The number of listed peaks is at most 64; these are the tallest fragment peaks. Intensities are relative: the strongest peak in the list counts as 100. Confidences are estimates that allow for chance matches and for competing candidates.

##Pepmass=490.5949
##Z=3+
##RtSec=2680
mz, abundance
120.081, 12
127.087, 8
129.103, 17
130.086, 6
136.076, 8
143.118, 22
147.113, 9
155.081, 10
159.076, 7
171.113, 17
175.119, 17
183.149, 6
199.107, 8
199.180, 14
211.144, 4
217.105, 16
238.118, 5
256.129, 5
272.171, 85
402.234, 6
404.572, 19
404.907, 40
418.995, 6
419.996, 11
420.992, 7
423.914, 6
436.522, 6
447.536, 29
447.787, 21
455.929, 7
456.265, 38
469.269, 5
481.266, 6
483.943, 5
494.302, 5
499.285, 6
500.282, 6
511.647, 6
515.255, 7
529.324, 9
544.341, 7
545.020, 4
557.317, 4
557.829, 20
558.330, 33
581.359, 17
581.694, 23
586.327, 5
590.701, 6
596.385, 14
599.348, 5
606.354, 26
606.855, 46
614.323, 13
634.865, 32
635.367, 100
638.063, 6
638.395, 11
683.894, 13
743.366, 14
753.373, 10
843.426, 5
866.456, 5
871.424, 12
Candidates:
* ADRATVEQVLDPR (confidence 0.99)
PTMs: none
Error: -0.4 ppm
Precursor neutral mass: 1468.763 Da
Residues the ladder does not order: A1-T5, L10-D11
Fragment matches: 159.076 a(2) | 175.119 y(1) | 272.171 y(2) | 500.282 y(4) | 515.255 b(5) | 586.327 a(6) | 599.348 y(5) | 614.323 b(6) | 743.366 b(7) | 843.426 a(8) | 871.424 b(8)

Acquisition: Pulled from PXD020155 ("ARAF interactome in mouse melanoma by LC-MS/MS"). Sample from Mus musculus. Sample details: strain: NRAS-mutated mouse melanoma cells; material: cultured melanoma cells; medium: HAM F-12 with 10% fetal bovine serum; extract: anti-ARAF immunoprecipitation, on-bead tryptic digest. The protease used was trypsin. How were the spectra acquired? On Q Exactive HF-X, using HCD.